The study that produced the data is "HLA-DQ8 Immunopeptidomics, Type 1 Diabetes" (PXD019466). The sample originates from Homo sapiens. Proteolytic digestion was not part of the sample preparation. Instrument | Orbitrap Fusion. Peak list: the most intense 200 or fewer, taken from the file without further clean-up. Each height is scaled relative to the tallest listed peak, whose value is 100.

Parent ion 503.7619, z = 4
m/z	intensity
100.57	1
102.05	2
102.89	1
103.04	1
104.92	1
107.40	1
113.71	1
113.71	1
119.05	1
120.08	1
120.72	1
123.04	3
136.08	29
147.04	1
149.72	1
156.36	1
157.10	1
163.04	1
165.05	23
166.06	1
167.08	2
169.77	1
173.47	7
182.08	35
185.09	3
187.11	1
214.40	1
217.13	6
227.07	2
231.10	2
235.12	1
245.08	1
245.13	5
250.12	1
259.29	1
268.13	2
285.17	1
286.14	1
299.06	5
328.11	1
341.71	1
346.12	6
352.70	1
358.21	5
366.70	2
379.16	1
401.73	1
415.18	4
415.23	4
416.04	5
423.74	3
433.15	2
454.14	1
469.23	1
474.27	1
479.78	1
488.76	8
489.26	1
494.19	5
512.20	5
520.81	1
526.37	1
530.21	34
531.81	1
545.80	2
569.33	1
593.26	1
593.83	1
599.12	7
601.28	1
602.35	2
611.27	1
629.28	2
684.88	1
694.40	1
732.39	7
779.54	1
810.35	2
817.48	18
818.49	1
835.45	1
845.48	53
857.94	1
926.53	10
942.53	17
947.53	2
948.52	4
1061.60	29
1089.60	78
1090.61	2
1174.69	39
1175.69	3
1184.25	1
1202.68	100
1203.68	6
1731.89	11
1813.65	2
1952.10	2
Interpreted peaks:
ion	m/z
b9	1202.68
b8	1089.60
b6	845.48
a9	1174.69
y1	182.08
int. PSTED	530.21
imm(Y)	136.08
a8	1061.60
a6	817.48
b7	942.53
b14	1731.89
b5	732.39
int. TED	346.12
int. PF-CO	217.13
b9 M+1	1203.68
int. PF	245.13
int. LPF	358.21
int. PSTE	415.18
a9 M+1	1175.69
int. PS	185.09
int. STED	433.15
b8 M+1	1090.61
int. PSTEDV	629.28
y7	810.35
int. ED-H2O	227.07
int. PST-H2O	268.13
int. PS-H2O	167.08
imm(E)	102.05
int. TE	231.10
b5(2+)	366.70
b11-H2O(2+)	684.88
b4	569.33
int. ED	245.08
int. TED-H2O	328.11
int. PST	286.14
int. PS-CO	157.10
b4(2+)	285.17
imm(F)	120.08
a6 M+1	818.49
Best match: RKFHYLPFLPSTEDVY, 99%
PTMs: none
Error: -0.9 ppm
Share of listed intensity explained: 79%
Cleavages seen: 8 of 15
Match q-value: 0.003
Order not fixed by the main ion series: R1-H4, P10-D14